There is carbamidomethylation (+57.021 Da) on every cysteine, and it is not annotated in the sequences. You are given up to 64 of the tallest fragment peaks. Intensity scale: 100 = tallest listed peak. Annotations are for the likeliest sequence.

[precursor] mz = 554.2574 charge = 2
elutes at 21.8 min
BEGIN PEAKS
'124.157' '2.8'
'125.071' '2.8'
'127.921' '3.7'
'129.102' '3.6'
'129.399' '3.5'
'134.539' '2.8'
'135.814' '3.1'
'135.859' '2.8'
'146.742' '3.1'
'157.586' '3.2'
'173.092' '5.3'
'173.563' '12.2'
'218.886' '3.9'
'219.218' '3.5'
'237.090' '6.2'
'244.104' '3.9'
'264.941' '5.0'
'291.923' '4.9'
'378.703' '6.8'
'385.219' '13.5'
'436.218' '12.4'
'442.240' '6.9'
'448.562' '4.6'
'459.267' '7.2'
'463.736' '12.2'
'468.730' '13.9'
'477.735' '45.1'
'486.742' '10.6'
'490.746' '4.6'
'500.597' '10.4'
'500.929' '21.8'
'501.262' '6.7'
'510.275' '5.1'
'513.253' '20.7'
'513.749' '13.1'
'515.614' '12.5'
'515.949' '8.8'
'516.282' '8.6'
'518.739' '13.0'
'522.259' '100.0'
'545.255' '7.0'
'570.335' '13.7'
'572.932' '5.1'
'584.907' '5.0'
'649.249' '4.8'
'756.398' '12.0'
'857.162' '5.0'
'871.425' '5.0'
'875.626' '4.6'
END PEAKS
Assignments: 237.090 (y2), 385.219 (b3), 442.240 (b4), 570.335 (b5), 756.398 (b7), 378.703 (b7++), 871.425 (b8), 436.218 (b8++), 173.092 (y2-CH4SO), 649.249 (y6-NH3), 522.259 (precursor-CH4SO++), 545.255 (precursor-H2O++)
Sequence: RLDGKGEDM(+15.99)A
Chance of being right: 99%
Other candidates: none
PTMs: oxidation on M9 | Elemental formula: C43H74N14O18S | Calculated mass: 1106.5026 Da | Precursor error: -2.1 ppm | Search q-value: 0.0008 | Order not shown by the fragments: R1-D3, G6-E7, M9-A10

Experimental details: The protein sample was treated with trypsin for digestion. The instrument was Orbitrap Fusion.